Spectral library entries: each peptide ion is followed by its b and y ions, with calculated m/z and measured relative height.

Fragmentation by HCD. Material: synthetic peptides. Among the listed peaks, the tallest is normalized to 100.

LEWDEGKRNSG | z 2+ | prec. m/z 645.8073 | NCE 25
243.134=23.8 b2
277.114=2.7 y3
431.704=5.4 y8^2
433.215=6.6 y4
524.744=100.0 y9^2
544.240=7.0 b4
561.310=3.1 y5
564.775=6.5 b9^2
589.265=31.9 y10^2
608.291=8.0 b10^2
618.332=17.5 y6
673.283=3.9 b5
747.374=19.5 y7
862.401=24.8 y8
1048.481=34.7 y9

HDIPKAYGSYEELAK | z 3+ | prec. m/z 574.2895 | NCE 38
127.050=0.5 b2^2
147.113=43.2 y1
218.150=35.1 y2
253.093=95.8 b2
296.166=3.3 b5^2
331.234=21.6 y3
331.685=22.5 b6^2
366.177=100.0 b3
413.216=3.1 b7^2
420.211=1.5 y7^2
441.727=1.2 b8^2
460.277=15.2 y4
463.230=8.6 b4
485.243=1.6 b9^2
566.775=4.0 b10^2
589.319=15.6 y5
591.325=6.8 b5
629.819=4.1 y11^2
631.296=7.7 b11^2
662.362=5.5 b6
678.346=6.7 y12^2
695.817=10.4 b12^2
752.383=11.8 y6
792.401=1.4 y14^2
825.425=3.2 b7
839.415=12.8 y7
882.447=1.6 b8
896.436=44.1 y8
969.479=1.6 b9
1059.499=14.9 y9
1130.536=12.3 y10
1132.542=1.8 b10
1258.631=2.5 y11
1261.585=1.6 b11
1355.684=1.1 y12
1390.627=2.7 b12

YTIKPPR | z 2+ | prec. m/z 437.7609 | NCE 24
175.119=5.2 y1
249.163=6.0 y4^2
265.118=30.0 b2
272.172=2.0 y2
305.705=26.7 y5^2
356.229=48.7 y6^2
369.224=100.0 y3
378.202=2.0 b3
497.319=51.6 y4
506.297=2.5 b4
603.350=0.5 b5
610.404=49.9 y5
711.451=7.1 y6

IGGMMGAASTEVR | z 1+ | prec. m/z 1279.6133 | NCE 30
175.119=69.9 y1
274.187=100.0 y2
359.175=5.2 b4
403.230=5.6 y3
504.278=14.0 y4
591.310=8.5 y5
618.274=16.0 b7
662.347=9.9 y6
689.311=13.3 b8
733.384=5.7 y7
790.405=8.1 y8
921.446=5.2 y9
1006.433=5.1 b11
1105.502=7.9 b12
1109.508=11.6 y11

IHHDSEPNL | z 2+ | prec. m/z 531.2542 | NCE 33
132.102=13.7 y1
246.145=15.0 y2
251.150=16.9 b2
252.122=1.5 b4^2
295.638=4.7 b5^2
343.198=41.0 y3
360.159=15.6 b6^2
388.209=22.0 b3
408.685=50.7 b7^2
465.707=9.1 b8^2
503.236=22.9 b4
590.268=14.3 b5
719.311=100.0 b6
816.363=2.7 b7
930.406=17.5 b8
948.417=2.5 y8

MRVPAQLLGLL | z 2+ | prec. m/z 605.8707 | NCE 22
132.102=6.7 y1
245.186=15.1 y2
288.149=3.3 b2
302.207=13.8 y3
342.187=1.4 b6^2
387.217=8.4 b3
398.729=14.0 b7^2
415.292=9.5 y4
455.271=19.0 b8^2
483.781=100.0 b9^2
528.376=4.6 y5
540.323=94.6 b10^2
555.307=2.4 b5
656.434=1.2 y6
683.366=11.2 b6
727.471=0.4 y7
796.450=23.4 b7
824.524=5.8 y8
909.534=38.6 b8
923.592=2.1 y9
966.555=78.8 b9
1079.639=12.0 b10

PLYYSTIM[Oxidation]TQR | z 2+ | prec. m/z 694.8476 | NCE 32
175.119=6.1 y1
211.144=100.0 b2
303.178=3.0 y2
332.676=0.2 y5^2
374.207=45.6 b3
383.200=0.4 y6^2
404.225=5.9 y3
426.716=0.3 y7^2
508.247=1.1 y8^2
537.271=5.2 b4
551.261=9.3 y4
589.779=0.8 y9^2
624.303=1.8 b5
664.345=9.2 y5
725.350=0.4 b6
765.392=16.7 y6
852.424=52.2 y7
1015.488=50.7 y8
1178.551=63.0 y9
1291.635=13.5 y10

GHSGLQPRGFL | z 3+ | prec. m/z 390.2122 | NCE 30
132.102=24.5 y1
195.088=36.4 b2
282.120=10.4 b3
339.141=17.3 b4
452.225=32.6 b5
519.267=3.1 b10^2
580.284=3.5 b6
589.346=100.0 y5

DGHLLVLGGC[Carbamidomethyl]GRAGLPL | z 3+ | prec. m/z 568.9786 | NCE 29
132.102=15.8 y1
212.103=1.5 b4^2
229.155=100.0 y2
310.115=12.4 b3
342.239=7.9 y3
374.721=1.3 b7^2
399.260=1.1 y4
403.232=1.4 b8^2
422.229=1.6 y8^2
423.199=16.8 b4
450.740=1.8 y9^2
536.283=19.5 b5
618.319=5.1 b12^2
635.351=26.6 b6
653.838=4.9 b13^2
682.349=52.1 b14^2
683.420=3.9 y7
738.891=76.6 b15^2
748.435=10.1 b7
805.457=3.4 b8
843.451=5.3 y8
900.472=3.4 y9
957.493=9.1 y10

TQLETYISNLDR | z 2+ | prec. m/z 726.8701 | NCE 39
175.119=51.5 y1
230.114=100.0 b2
290.146=6.6 y2
343.198=11.2 b3
403.230=3.7 y3
472.240=1.7 b4
517.273=7.4 y4
573.288=1.2 b5
604.305=31.9 y5
676.346=1.0 y11^2
717.389=24.5 y6
880.452=24.3 y7
981.500=36.2 y8
1110.543=29.5 y9
1223.627=37.8 y10